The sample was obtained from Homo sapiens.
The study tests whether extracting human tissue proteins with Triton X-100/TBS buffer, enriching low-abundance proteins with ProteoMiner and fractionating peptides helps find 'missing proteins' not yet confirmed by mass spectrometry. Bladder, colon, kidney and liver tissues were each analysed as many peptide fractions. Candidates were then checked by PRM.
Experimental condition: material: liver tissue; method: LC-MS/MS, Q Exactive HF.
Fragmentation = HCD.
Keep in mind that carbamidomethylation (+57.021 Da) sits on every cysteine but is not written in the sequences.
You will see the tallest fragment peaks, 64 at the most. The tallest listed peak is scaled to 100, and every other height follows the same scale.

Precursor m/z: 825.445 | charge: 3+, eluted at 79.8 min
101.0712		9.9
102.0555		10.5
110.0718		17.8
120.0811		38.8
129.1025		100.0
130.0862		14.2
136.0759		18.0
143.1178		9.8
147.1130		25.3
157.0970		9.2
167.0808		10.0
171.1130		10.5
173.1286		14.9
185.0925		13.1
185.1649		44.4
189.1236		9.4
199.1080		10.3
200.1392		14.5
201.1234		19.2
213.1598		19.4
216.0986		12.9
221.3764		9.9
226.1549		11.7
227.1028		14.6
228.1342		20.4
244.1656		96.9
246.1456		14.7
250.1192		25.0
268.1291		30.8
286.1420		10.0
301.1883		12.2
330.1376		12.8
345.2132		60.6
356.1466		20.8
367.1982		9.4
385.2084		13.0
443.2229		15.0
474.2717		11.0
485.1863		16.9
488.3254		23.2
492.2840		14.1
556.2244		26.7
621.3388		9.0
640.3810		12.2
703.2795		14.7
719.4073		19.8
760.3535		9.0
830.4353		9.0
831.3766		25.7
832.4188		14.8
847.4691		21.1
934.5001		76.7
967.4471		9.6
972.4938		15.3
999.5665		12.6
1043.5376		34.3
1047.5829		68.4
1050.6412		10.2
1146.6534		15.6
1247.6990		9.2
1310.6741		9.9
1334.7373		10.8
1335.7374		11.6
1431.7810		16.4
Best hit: VIKFPEEEAPSTVLSQNLFTPK, secure, 99%
Elemental formula: C114H180N26O35 | Intensity explained: 81% | Cleavages seen: 15 of 21 | Protein: Dolichyl-diphosphooligosaccharide--protein glycosyltransferase subunit 2 (RPN2, P04844) | Residues: 502-523 | Stretches of unproven order: V1-I2, K3-F4, P5-E8, N17-L18
Peak labels:
- 147.1130: y1
- 244.1656: y2
- 345.2132: y3
- 492.2840: y4
- 719.4073: y6
- 847.4691: y7
- 934.5001: y8
- 1047.5829: y9
- 1146.6534: y10
- 1247.6990: y11
- 1334.7373: y12
- 1431.7810: y13
- 213.1598: b2
- 488.3254: b4
- 972.4938: b8
- 1043.5376: b9
- 129.1025: y1-H2O
- 130.0862: y1-NH3
- 226.1549: y2-H2O
- 474.2717: y4-H2O
- 830.4353: y7-NH3
- 1310.6741: b12-H2O
- 185.1649: a2
- 157.0970: int PS-CO
- 167.0808: int PS-H2O
- 171.1130: int TP-CO
- 173.1286: int TV-CO
- 185.0925: int PS
- 199.1080: int TP
- 200.1392: int NL-CO
- 201.1234: int TV
- 216.0986: int SQ
- 227.1028: int PE
- 228.1342: int NL
- 268.1291: int PST-H2O
- 286.1420: int PST
- 356.1466: int PEE
- 385.2084: int PSTV
- 443.2229: int LSQN
- 485.1863: int PEEE
- 556.2244: int PEEEA
- 101.0712: imm. Q
- 102.0555: imm. E
- 120.0811: imm. F
- 1335.7374: y12 isotope